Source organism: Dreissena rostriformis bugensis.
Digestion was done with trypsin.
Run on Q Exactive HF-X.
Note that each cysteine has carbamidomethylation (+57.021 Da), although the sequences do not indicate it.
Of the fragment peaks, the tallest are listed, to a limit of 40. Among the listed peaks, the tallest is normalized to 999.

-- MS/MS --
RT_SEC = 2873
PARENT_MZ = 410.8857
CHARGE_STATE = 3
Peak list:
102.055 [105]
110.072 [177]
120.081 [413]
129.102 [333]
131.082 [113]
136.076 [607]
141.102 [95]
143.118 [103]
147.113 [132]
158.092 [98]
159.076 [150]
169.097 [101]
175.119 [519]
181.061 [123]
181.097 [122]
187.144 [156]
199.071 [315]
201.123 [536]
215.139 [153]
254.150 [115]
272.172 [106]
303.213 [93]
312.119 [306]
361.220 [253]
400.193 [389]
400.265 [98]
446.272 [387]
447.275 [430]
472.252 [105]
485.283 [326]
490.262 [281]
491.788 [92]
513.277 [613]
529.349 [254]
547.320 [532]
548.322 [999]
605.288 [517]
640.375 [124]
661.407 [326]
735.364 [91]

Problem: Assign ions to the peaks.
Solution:
102.055,immonium E
158.092,y1-17
175.119,y1
361.220,y3
400.193,b3
472.252,y4-18
485.283,a4
490.262,y4
513.277,b4
605.288,y5

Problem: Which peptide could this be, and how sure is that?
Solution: NREILDESVR (prob. 0.99)

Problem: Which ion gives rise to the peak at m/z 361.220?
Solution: That peak, m/z 361.220, is y3: the last 3 residues (SVR), charge 1+.

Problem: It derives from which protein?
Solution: ALIX V-shaped domain-containing protein (DPMN_056792, A0A9D4HTJ0, Dreissena polymorpha), residues 110 to 119.